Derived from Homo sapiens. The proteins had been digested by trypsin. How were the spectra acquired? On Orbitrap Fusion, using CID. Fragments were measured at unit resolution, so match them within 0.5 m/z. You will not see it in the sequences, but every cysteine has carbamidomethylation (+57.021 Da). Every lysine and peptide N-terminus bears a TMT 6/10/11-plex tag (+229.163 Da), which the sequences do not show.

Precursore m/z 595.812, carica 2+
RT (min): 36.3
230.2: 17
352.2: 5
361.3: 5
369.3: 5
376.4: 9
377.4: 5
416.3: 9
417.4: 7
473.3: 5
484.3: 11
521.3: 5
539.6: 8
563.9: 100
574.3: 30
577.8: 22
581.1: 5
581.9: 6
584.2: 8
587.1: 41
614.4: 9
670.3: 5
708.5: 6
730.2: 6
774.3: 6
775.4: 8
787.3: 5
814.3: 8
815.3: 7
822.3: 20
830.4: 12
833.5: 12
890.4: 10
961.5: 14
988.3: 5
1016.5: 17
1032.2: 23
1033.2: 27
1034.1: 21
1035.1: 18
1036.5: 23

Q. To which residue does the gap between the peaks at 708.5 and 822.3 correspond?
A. Here the gap is 113.8, a match for asparagine (N) with its residue mass of 114.0.

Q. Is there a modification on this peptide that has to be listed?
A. No.

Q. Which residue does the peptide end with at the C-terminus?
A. Arginine, i.e. R.

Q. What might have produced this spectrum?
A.
1. FAEMNPPR, probability 95%

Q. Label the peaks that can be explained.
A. 369.3 (y(3)); 614.4 (y(5)); 814.3 (y(7)); 708.5 (b(4)); 822.3 (b(5)); 1016.5 (b(7)); 352.2 (y(3)-NH3); 587.1 (p-H2O^2)

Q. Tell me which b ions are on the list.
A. b4, b5 and b7.

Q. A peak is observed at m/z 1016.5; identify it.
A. You are looking at b(7) at m/z 1016.5, which corresponds to the first 7 residues (FAEMNPP), charge 1+.

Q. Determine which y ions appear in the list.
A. y3, y5 and y7.